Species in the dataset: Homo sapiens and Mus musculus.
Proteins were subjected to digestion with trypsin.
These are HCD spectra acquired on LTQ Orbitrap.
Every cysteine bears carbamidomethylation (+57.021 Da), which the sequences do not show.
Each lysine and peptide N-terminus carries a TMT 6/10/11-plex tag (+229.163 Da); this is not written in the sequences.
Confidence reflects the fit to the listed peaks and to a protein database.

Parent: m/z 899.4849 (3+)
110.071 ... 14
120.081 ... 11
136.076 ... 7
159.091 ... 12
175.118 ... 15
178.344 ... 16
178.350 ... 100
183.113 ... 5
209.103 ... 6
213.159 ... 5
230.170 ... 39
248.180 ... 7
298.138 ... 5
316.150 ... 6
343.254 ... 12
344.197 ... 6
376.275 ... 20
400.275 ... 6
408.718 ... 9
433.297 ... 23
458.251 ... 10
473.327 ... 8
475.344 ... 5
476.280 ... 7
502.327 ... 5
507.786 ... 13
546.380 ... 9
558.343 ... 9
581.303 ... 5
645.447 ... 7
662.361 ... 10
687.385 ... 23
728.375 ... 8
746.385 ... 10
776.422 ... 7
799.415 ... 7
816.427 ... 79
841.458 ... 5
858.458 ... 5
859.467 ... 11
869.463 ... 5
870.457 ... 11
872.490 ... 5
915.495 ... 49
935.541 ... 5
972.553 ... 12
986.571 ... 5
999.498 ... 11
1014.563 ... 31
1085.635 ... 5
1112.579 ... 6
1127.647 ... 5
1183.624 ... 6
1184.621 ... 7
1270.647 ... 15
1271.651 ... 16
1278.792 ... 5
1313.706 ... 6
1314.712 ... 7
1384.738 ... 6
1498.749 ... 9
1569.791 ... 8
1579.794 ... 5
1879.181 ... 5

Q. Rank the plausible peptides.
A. LSQEEVVLADLSALEAHWSTLR
Reliability: confident
Lower-ranked matches: none found

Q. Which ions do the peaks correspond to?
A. 110.071 immonium H, 159.091 immonium W, 175.118 y1, 209.103 int(AH), 213.159 int(VL), 230.170 cleaved tag, 298.138 int(DLS-H2O), 316.150 int(DLS), 343.254 b1, 476.280 y4, 558.343 b3, 662.361 y5, 687.385 b4, 799.415 y6, 816.427 b5, 870.457 y7, 915.495 b6, 986.571 a7, 999.498 y8, 1014.563 b7, 1112.579 y9, 1127.647 b8, 1183.624 y10, 1184.621 y10 isotope, 1270.647 y11, 1271.651 y11 isotope, 1313.706 b10, 1314.712 b10 isotope, 1498.749 y13, 1569.791 y14